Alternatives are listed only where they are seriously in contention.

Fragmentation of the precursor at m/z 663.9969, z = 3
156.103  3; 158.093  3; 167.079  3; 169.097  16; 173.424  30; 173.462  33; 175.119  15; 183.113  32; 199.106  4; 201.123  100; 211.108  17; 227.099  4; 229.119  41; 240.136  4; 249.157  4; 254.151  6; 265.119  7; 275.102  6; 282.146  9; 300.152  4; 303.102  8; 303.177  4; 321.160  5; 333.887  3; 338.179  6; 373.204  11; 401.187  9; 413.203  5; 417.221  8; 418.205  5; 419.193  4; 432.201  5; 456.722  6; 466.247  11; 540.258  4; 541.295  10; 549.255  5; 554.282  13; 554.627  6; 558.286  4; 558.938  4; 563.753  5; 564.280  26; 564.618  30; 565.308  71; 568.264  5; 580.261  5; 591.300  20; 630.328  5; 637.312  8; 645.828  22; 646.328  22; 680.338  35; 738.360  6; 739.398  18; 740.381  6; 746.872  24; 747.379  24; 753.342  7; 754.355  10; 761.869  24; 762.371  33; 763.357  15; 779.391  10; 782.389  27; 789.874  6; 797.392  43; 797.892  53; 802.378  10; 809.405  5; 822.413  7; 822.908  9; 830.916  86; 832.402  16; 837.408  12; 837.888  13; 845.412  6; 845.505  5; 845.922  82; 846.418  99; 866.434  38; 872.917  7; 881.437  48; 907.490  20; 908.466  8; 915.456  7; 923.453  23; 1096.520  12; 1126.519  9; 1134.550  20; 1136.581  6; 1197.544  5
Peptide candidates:
  EVTPAW(+15.99)RPNGSVDVQYR, probability 90%
PTMs: oxidation on W6
Monoisotopic mass: 1988.9704 Da
Precursor mass error: -0.8 ppm
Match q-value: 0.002
Source protein: Major outer membrane protein (PSR69_01765, A0AAX3MBK8)
Residues: 49-65
Observed mass: 1988.969 Da
Order taken from the database: E1-V2, P8-N9
Fragment matches:
m/z 158.09: y1-NH3+
m/z 169.10: int. PA
m/z 175.12: y1+
m/z 199.11: int. TP
m/z 201.12: a2+
m/z 211.11: b2-H2O+
m/z 229.12: b2+
m/z 321.16: y2-NH3+
m/z 338.18: y2+
m/z 466.25: y3+
m/z 554.28: y14+++
m/z 565.31: y4+
m/z 637.31: y11-NH3++
m/z 645.83: y11++
m/z 646.33: y11++ M+1
m/z 680.34: y5+
m/z 738.36: y12-NH3++
m/z 746.87: y12++
m/z 747.38: y12++ M+1
m/z 754.36: b14-NH3++
m/z 762.37: y6-NH3+
m/z 779.39: y6+
m/z 782.39: y13++
m/z 822.41: y14-NH3++
m/z 822.91: y14-NH3++ M+1
m/z 830.92: y14++
m/z 866.43: y7+
m/z 872.92: y15-NH3++
m/z 881.44: y15++
m/z 923.45: y8+
m/z 1134.55: y10+

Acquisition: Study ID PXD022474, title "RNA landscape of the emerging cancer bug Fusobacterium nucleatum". Sample from Fusobacterium nucleatum subsp. nucleatum ATCC 23726. The study maps the RNA landscape of Fusobacterium nucleatum and tests the regulatory sRNA FoxI by proteomics. Total protein or outer membrane fractions were analysed from bacteria carrying an empty vector, a FoxI overexpression plasmid, or a plasmid expressing the mutant FoxI-3C, with a gel region of interest analysed. The sample: strain: ATCC 23726. Proteins were cut into peptides with trypsin. Acquired on Orbitrap Fusion with HCD.